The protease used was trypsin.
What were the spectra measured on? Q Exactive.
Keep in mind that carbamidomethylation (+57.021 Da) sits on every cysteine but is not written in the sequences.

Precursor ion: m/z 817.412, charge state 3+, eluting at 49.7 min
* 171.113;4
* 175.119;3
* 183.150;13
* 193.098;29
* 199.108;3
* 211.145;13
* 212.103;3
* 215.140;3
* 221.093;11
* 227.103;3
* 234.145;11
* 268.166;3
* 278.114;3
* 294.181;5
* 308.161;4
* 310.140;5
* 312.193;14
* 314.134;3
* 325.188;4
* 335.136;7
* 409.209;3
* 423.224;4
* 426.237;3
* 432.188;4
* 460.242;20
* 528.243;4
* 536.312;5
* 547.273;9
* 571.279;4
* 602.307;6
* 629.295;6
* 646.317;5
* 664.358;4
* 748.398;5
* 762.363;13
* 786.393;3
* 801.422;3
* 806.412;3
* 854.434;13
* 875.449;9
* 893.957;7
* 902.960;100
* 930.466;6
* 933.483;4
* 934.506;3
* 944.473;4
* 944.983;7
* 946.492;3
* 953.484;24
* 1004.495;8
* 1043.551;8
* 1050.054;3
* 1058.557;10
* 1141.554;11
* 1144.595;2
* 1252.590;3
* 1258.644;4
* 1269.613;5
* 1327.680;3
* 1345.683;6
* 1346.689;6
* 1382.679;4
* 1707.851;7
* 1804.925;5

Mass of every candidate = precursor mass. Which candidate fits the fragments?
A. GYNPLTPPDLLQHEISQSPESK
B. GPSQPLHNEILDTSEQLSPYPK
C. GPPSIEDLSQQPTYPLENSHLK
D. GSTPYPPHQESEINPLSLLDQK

A
Looking at matched b and y ions, we get 21 for A, 1 for B, 0 for C and 0 for D.

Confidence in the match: 99%
Peak assignments: 171.113 -> int TP-CO | 183.150 -> int PL-CO | 193.098 -> a2 | 199.108 -> int TP | 211.145 -> int PL | 212.103 -> int NP | 215.140 -> int LT | 221.093 -> b2 | 227.103 -> int PE | 234.145 -> y2 | 278.114 -> int YN | 294.181 -> int PLT-H2O | 310.140 -> int PPD | 312.193 -> int PLT | 314.134 -> int SPE | 325.188 -> int NPL | 335.136 -> b3 | 423.224 -> int PPDL | 426.237 -> int NPLT | 432.188 -> b4 | 460.242 -> y4 | 528.243 -> b5-NH3 | 536.312 -> int PPDLL | 547.273 -> y5 | 571.279 -> y10²⁺ | 629.295 -> b6-NH3 | 646.317 -> b6 | 748.398 -> y13²⁺ | 762.363 -> y7 | 854.434 -> y15²⁺ | 875.449 -> y8 | 893.957 -> y16-H2O²⁺ | 902.960 -> y16²⁺ | 944.473 -> y17-H2O²⁺ | 944.983 -> y17-H2O²⁺ iso1 | 953.484 -> y17²⁺ | 1004.495 -> y9 | 1058.557 -> y19²⁺ | 1141.554 -> y10 | 1252.590 -> y11-NH3 | 1269.613 -> y11 | 1382.679 -> y12 | 1707.851 -> y15 | 1804.925 -> y16